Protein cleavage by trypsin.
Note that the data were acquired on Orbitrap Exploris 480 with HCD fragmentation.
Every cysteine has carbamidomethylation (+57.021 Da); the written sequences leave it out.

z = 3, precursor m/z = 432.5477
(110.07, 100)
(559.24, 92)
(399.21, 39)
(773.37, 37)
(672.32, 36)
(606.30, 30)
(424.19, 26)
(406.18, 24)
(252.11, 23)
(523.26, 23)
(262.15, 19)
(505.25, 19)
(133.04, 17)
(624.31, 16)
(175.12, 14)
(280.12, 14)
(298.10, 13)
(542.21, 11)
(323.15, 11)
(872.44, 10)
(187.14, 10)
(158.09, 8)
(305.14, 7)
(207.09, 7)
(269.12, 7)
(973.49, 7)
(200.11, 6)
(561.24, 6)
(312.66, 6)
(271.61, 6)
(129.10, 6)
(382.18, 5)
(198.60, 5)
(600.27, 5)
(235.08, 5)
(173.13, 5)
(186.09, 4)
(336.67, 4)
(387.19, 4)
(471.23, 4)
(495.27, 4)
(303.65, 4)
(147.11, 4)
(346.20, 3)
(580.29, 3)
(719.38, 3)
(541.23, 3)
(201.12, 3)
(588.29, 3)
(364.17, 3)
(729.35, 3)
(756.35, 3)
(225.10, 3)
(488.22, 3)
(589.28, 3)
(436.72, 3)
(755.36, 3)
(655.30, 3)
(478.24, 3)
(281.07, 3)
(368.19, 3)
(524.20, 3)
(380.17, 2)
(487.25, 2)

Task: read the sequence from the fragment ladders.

For the precursor at m/z 432.5477 in charge state 3+, the neutral mass is 1294.621 Da.

y ladder as read from the C-terminus, with water plus a proton (19.018) as the base:
y1 175.12: +156.10 = R
y2 262.15: +87.03 = S
y3 399.21: +137.06 = H
y4 559.24: +160.03 = C(+57.02)
y5 672.32: +113.08 = L/I
y6 773.37: +101.05 = T
y7 872.44: +99.07 = V
y8 973.49: +101.05 = T
Whole peptide (MH+) minus the last y ion: 322.14 = an unresolved gap

With a proton (1.007) as the starting point, the b ladder from the N-terminus reads:
b2 252.11: +251.10 = a gap that could be H + N
b3 323.15: +71.04 = A
b4 424.19: +101.04 = T
b5 523.26: +99.07 = V
b6 624.31: +101.05 = T

That gives [251.10 Da]ATVTLCHSR; these steps do not settle the rest. Any L could be I.

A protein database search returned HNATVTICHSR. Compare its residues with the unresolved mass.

The gap of 251.10 is HN, calculated 251.102.
The peptide's calculated mass is 1294.620 Da.

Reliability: 99%
Fragment ions: y1 at 175.12, y2 at 262.15, y3 at 399.21, y3^2 at 200.11, y4 at 559.24, y4^2 at 280.12, y5 at 672.32, y5^2 at 336.67, y6 at 773.37, y6^2 at 387.19, y7 at 872.44, y7^2 at 436.72, y8 at 973.49, y8^2 at 487.25, b2 at 252.11, b3 at 323.15, b4 at 424.19, b5 at 523.26, b6 at 624.31, b6^2 at 312.66, y1-NH3 at 158.09, y3-NH3 at 382.18, y4-H2O at 541.23, y4-NH3 at 542.21, y4-NH3^2 at 271.61, y5-NH3 at 655.30, y6-H2O at 755.36, y6-NH3 at 756.35, y8-H2O^2 at 478.24, b2-NH3 at 235.08, b3-H2O at 305.14, b4-H2O at 406.18, b5-H2O at 505.25, b6-H2O at 606.30, b6-H2O^2 at 303.65, b7-H2O at 719.38, a5 at 495.27, internal TV-CO at 173.13, internal NA at 186.09, internal TV at 201.12, internal HS-H2O at 207.09, internal HS at 225.10, internal CH at 298.10, immonium H at 110.07, immonium C(cam) at 133.04